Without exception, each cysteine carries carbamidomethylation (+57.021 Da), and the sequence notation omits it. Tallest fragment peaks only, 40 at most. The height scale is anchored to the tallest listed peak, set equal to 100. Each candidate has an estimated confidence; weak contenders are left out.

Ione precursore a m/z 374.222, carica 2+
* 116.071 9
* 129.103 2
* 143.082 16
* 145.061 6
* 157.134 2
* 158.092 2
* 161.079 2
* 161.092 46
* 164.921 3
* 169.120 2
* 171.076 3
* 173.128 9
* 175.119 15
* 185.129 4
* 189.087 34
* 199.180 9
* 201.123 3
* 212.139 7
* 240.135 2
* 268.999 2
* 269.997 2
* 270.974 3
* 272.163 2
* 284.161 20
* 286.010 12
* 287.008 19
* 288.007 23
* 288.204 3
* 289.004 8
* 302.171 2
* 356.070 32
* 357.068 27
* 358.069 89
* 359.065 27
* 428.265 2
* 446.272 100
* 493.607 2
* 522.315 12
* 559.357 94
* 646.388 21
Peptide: TSLASLR
Estimated confidence: 95%
Competing matches: none close
Modified residues: none | Molecular formula: C31H58N10O11 | Calculated monoisotopic mass: 746.4287 Da | Matched intensity: 53% | Bond coverage: 5 of 6 | Measured neutral mass: 746.429 Da | Order not shown by the fragments: A4-S5
Peak identities:
y1 +R: 175.119
y2 +L: 288.204
y4 +AS: 446.272
y5 +L: 559.357
y6 +S: 646.388
b2 +TS: 189.087
b3 +L: 302.171
y1-NH3: 158.092
y4-H2O: 428.265
b2-H2O: 171.076
b3-H2O: 284.161
a2: 161.092
internal-LA-CO: 157.134
internal-SL-CO: 173.128
internal-LA: 185.129
internal-SL: 201.123
internal-SLA: 272.163

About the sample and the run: Sample source (organism): Homo sapiens. The protease used was trypsin. Note that fragmentation was by HCD.